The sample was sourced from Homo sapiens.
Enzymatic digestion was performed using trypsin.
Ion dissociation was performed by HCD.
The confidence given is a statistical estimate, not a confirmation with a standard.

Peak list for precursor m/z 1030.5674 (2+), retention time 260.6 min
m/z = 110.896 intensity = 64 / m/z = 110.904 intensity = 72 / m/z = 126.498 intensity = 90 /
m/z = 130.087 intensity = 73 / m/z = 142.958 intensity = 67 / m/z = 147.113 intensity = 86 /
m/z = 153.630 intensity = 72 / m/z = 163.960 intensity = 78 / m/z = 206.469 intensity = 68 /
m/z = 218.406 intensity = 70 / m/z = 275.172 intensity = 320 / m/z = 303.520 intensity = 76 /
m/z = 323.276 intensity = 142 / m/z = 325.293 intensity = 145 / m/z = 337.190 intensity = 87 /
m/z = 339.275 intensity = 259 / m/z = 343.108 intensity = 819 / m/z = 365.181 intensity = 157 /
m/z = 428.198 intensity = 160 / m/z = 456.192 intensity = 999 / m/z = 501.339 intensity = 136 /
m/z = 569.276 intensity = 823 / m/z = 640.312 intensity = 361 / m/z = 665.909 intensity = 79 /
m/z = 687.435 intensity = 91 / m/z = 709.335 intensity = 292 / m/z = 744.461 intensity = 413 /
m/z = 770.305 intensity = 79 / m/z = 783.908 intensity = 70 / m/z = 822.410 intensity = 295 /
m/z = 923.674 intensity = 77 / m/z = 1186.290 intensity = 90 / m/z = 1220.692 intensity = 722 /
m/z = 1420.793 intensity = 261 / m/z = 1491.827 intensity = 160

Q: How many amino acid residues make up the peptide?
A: 20 residues long.

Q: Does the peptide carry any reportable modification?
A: Yes; cyclisation to pyroglutamate on the N-terminus and carbamidomethylation on C3.

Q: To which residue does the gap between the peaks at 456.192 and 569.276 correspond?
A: Delta = 113.084; match: leucine or isoleucine (L/I) (residue mass 113.084).

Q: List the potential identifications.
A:
- [Gln->pyro-Glu]-QAC[Carbamidomethyl]ILASIFETVGSVLLGAK | 0.99

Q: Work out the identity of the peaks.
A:
147.113 y1
275.172 y3
501.339 y5
687.435 y7
744.461 y8
1220.692 y12
1420.793 y14
1491.827 y15
343.108 b3
456.192 b4
569.276 b5
640.312 b6
130.087 y1-NH3
709.335 b7-H2O
822.410 b8-H2O
428.198 a4